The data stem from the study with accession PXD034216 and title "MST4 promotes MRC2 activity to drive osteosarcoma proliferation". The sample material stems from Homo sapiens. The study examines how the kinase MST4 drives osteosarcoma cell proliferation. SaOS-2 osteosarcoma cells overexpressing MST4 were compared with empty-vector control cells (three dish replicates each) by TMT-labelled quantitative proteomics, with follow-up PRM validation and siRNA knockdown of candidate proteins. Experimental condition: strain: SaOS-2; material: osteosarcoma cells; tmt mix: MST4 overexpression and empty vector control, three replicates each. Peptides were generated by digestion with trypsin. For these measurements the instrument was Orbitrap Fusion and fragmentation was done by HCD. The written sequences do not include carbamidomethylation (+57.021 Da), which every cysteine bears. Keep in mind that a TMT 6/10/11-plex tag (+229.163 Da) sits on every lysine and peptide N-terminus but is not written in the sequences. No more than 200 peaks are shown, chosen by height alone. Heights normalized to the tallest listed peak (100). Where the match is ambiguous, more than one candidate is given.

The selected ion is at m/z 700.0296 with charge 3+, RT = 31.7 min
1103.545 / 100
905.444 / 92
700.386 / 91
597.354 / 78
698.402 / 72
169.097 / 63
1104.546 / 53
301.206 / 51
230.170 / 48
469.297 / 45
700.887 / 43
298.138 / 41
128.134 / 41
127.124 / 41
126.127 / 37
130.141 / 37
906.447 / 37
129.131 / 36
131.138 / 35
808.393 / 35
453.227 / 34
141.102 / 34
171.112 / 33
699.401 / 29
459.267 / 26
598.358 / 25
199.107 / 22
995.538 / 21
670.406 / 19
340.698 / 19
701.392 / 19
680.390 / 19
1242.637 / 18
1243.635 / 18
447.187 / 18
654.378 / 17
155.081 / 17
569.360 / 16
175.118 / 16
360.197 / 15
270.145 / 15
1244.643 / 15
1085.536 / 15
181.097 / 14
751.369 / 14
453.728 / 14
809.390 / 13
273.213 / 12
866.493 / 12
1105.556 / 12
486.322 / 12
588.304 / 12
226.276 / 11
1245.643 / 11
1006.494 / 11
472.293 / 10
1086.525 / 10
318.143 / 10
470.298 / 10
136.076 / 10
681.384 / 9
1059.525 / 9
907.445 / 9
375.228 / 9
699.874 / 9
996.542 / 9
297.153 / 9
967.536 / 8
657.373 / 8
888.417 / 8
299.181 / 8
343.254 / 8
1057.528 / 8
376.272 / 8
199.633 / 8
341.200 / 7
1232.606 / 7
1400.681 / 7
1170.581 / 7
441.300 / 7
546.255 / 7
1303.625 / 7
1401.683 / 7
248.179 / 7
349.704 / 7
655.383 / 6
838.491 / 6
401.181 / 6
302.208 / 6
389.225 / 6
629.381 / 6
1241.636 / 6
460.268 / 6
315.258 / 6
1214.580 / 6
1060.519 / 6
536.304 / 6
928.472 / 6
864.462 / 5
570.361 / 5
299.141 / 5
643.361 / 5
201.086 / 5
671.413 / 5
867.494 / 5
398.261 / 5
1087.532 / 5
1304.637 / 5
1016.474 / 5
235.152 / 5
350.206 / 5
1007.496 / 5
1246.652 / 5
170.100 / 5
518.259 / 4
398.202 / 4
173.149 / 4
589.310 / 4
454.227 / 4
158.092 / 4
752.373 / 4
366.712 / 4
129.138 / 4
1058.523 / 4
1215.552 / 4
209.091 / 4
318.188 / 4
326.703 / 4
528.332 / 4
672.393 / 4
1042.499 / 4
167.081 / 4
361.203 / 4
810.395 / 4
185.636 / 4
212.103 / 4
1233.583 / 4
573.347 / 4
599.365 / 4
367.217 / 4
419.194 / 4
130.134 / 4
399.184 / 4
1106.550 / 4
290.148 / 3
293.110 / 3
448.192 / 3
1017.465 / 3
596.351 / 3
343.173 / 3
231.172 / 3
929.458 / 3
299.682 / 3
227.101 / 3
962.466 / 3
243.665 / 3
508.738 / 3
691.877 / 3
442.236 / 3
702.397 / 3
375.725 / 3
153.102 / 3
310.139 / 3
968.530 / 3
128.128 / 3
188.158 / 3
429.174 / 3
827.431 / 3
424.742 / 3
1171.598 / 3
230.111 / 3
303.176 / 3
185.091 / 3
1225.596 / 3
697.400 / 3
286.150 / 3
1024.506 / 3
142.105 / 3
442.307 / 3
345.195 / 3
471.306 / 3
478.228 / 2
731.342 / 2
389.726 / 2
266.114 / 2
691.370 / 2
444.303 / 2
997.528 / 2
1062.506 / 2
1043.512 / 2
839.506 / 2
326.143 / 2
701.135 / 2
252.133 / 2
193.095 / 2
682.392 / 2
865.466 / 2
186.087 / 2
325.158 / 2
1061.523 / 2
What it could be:
1) APAQTPAEPTPGYEVGQR 99%
Modifications: only the fixed ones | Molecular formula: C89[13C]4H145N24[15N]O30 | Precursor mass error: -1.1 ppm | Intensity explained: 73% | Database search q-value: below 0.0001 | Organism: Homo sapiens | Order taken from the database: none
Ion assignments: [(175.118, "y_1 +R"), (303.176, "y_2 +Q"), (360.197, "y_3 +G"), (459.267, "y_4 +V"), (588.304, "y_5 +E"), (751.369, "y_6 +Y"), (808.393, "y_7 +G"), (905.444, "y_8 +P"), (453.227, "y_8 2+"), (1006.494, "y_9 +T"), (1103.545, "y_10 +P"), (1303.625, "y_12 +AE"), (1400.681, "y_13 +P"), (301.206, "b_1 +A"), (398.261, "b_2 +P"), (469.297, "b_3 +A"), (597.354, "b_4 +Q"), (698.402, "b_5 +T"), (866.493, "b_7 +PA"), (995.538, "b_8 +E"), (158.092, "y_1-NH3"), (286.150, "y_2-NH3"), (343.173, "y_3-NH3"), (442.236, "y_4-NH3"), (888.417, "y_8-NH3"), (1085.536, "y_10-H2O"), (1086.525, "y_10-NH3"), (1214.580, "y_11-H2O"), (1215.552, "y_11-NH3"), (680.390, "b_5-H2O"), (273.213, "a_1"), (441.300, "a_3"), (569.360, "a_4"), (670.406, "a_5"), (838.491, "a_7"), (967.536, "a_8"), (141.102, "internal-PA-CO"), (155.081, "internal-PG"), (169.097, "internal-PA"), (171.112, "internal-TP-CO"), (181.097, "internal-TP-H2O"), (186.087, "internal-GQ"), (199.107, "internal-TP"), (201.086, "internal-AE"), (209.091, "internal-EP-H2O"), (212.103, "internal-QT-H2O"), (227.101, "internal-EP"), (230.111, "internal-QT"), (252.133, "internal-TPA-H2O"), (270.145, "internal-TPA"), (293.110, "internal-YE"), (297.153, "internal-PAQ"), (298.138, "internal-PAE"), (318.143, "internal-PGY"), (398.202, "internal-PAQT"), (399.184, "internal-TPAE"), (419.194, "internal-TPGY"), (447.187, "internal-PGYE"), (546.255, "internal-PGYEV"), (136.076, "immonium Y"), (230.170, "intact tag"), (126.127, "tag reporter"), (127.124, "tag reporter"), (128.128, "tag reporter"), (128.134, "tag reporter"), (129.131, "tag reporter"), (129.138, "tag reporter"), (130.134, "tag reporter"), (130.141, "tag reporter"), (131.138, "tag reporter"), (142.105, "internal-PA-CO isotope"), (170.100, "internal-PA isotope"), (231.172, "intact tag isotope"), (299.141, "internal-PAE isotope"), (302.208, "b_1 isotope"), (361.203, "y_3 isotope"), (442.307, "a_3 isotope"), (448.192, "internal-PGYE isotope"), (453.728, "y_8 2+ isotope"), (454.227, "y_8 2+ 2nd isotope"), (460.268, "y_4 isotope"), (470.298, "b_3 isotope"), (471.306, "b_3 2nd isotope"), (570.361, "a_4 isotope"), (589.310, "y_5 isotope"), (598.358, "b_4 isotope"), (599.365, "b_4 2nd isotope"), (671.413, "a_5 isotope"), (699.401, "b_5 isotope"), (752.373, "y_6 isotope"), (809.390, "y_7 isotope"), (810.395, "y_7 2nd isotope"), (867.494, "b_7 isotope"), (906.447, "y_8 isotope"), (907.445, "y_8 2nd isotope"), (996.542, "b_8 isotope"), (1007.496, "y_9 isotope"), (1087.532, "y_10-NH3 isotope"), (1104.546, "y_10 isotope"), (1105.556, "y_10 2nd isotope"), (1106.550, "y_10 3rd isotope"), (1304.637, "y_12 isotope"), (1401.683, "y_13 isotope")]